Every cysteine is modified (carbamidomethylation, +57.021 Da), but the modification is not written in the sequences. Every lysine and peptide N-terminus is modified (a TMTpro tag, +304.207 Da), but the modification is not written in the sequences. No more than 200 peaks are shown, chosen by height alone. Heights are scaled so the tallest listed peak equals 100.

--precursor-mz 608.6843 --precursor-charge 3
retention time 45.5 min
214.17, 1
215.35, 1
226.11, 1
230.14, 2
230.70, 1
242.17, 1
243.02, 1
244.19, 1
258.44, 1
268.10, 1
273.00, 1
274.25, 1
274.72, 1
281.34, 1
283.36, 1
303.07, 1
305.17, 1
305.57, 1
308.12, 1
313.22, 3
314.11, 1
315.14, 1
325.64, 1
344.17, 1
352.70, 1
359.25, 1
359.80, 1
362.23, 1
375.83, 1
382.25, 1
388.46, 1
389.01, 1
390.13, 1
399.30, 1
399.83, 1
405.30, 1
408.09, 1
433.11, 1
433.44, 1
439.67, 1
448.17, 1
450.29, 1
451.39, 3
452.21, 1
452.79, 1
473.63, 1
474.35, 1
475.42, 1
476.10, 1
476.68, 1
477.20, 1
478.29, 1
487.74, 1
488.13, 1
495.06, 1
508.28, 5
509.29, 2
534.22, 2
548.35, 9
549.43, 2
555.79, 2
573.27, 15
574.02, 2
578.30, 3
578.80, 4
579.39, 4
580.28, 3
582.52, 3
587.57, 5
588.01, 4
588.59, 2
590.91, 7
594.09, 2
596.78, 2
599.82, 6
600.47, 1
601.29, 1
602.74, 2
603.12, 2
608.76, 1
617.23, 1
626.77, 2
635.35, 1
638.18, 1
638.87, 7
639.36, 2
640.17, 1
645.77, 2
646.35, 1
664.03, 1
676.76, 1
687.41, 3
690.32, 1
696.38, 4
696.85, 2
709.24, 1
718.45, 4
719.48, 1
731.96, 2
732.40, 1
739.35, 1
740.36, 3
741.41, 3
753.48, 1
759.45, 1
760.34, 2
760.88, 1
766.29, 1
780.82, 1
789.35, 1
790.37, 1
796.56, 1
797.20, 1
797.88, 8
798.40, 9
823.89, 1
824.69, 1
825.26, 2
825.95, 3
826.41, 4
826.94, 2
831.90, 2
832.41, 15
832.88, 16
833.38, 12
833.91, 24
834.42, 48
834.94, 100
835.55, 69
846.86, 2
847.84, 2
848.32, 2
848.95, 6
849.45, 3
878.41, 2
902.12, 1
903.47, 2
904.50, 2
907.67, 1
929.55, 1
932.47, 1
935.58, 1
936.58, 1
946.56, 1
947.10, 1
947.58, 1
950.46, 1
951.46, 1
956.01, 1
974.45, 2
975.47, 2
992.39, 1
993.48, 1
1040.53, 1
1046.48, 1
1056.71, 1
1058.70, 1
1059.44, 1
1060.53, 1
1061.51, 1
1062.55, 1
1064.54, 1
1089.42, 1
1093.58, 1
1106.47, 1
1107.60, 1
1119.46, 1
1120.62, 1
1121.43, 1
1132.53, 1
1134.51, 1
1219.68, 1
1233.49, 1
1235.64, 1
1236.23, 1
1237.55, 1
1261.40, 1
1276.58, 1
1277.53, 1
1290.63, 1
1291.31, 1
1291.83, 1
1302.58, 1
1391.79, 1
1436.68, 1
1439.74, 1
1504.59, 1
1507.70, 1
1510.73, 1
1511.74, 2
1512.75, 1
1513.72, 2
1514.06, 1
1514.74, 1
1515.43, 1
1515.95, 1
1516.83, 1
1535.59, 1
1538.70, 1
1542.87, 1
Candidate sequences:
- GATALCGGQRPK	0.90
Mods: only the fixed ones
Error: -1.2 ppm
Share of listed intensity explained: 9%
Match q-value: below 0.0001
Protein match: Succinate-semialdehyde dehydrogenase [NAD], Succinate-semialdehyde dehydrogenase [NAD(P)+] (KY5_7320c, A0A291QL97)
Organism: Streptomyces formicae
Identified fragments: 832.41 -> y4, 548.35 -> y2, 638.87 -> b10 2+, 718.45 -> b5, 696.38 -> y10 2+, 451.39 -> y1, 878.41 -> b6, 645.77 -> y9 2+, 549.43 -> y2 M+1, 719.48 -> b5 M+1, 452.21 -> y1 M+1

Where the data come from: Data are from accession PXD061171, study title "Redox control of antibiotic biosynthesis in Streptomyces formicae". Taxon: Streptomyces formicae. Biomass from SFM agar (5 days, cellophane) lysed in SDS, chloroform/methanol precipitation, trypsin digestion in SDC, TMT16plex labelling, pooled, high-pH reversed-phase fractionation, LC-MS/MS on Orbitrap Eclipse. Digestion: trypsin. The instrument in this experiment was Orbitrap Eclipse; ions were fragmented by CID. Expect fragment mass errors of up to 0.5 m/z.